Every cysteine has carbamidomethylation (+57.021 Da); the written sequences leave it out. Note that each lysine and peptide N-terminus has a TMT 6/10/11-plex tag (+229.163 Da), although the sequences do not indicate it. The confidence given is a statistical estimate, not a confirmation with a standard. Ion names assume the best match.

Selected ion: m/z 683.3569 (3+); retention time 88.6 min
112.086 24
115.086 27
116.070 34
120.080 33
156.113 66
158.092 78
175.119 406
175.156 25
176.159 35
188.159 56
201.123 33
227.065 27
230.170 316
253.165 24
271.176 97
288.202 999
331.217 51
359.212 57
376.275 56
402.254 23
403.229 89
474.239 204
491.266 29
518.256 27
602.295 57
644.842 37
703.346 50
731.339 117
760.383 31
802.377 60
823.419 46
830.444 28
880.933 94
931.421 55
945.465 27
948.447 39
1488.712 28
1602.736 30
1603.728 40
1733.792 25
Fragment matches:
| m/z | ion |
|---|---|
| 175.119 | y1 +R |
| 288.202 | y2 +I |
| 403.229 | y3 +D |
| 518.256 | y4 +D |
| 760.383 | y6 +LE |
| 359.212 | b1 +E |
| 474.239 | b2 +D |
| 602.295 | b3 +Q |
| 731.339 | b4 +E |
| 802.377 | b5 +A |
| 931.421 | b6 +E |
| 644.842 | b7^2 +K |
| 823.419 | b10^2 +LED |
| 880.933 | b11^2 +D |
| 158.092 | y1-NH3 |
| 271.176 | y2-NH3 |
| 331.217 | a1 |
| 703.346 | a4 |
| 112.086 | imm(R-NH3) |
| 230.170 | intact tag |
Sequence: EDQEAEKLEDDIR
Certainty: firm, 99%
Mods: only the fixed ones | Monoisotopic mass: 2047.0475 Da | Mass error: +0.7 ppm | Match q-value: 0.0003 | Organism: Homo sapiens

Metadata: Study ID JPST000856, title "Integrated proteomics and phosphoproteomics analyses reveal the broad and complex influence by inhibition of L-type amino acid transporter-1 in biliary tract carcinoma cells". The biological material was derived from Homo sapiens. Recorded for this sample: strain: KKU-100; material: biliary tract cancer cells; extract: whole proteome. Digestion was done with trypsin. Acquisition was done on Q Exactive.